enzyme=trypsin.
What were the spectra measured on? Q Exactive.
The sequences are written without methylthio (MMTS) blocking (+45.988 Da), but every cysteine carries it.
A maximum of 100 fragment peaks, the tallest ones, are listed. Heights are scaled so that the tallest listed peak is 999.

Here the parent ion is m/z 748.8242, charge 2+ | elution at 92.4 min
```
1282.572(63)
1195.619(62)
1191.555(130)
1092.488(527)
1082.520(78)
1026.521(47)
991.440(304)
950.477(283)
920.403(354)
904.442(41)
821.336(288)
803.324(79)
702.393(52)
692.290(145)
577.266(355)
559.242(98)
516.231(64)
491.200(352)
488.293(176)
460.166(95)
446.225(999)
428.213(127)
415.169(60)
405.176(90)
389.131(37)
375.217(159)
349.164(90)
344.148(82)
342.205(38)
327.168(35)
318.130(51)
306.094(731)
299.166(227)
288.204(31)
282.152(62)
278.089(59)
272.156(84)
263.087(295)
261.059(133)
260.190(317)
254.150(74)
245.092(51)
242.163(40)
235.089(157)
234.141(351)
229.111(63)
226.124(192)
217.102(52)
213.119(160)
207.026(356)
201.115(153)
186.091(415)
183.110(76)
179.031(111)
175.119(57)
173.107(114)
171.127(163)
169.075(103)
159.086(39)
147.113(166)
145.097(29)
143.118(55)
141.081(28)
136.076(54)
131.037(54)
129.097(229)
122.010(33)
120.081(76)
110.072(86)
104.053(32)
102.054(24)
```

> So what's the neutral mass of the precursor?
1495.634 Da, calculated as (m/z − 1.00728) × 2.

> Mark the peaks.
446.225 -> y4, 306.094 -> b3, 1092.488 -> y10, 207.026 -> b2, 577.266 -> y5, 991.440 -> y9, 821.336 -> y7, 147.113 -> y1, 692.290 -> y6, 1191.555 -> y11, 428.213 -> y4-H2O, 179.031 -> a2, 559.242 -> b6-H2O, 344.148 -> internal VED, 803.324 -> y7-H2O, 104.053 -> immonium M, 102.054 -> immonium E

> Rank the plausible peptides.
GCVVTAVEDMPDSK
Match confidence: almost certain, 99%
Runners-up: none in contention

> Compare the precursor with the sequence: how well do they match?
Calculated m/z 748.8251 implies an error of -1.2 ppm.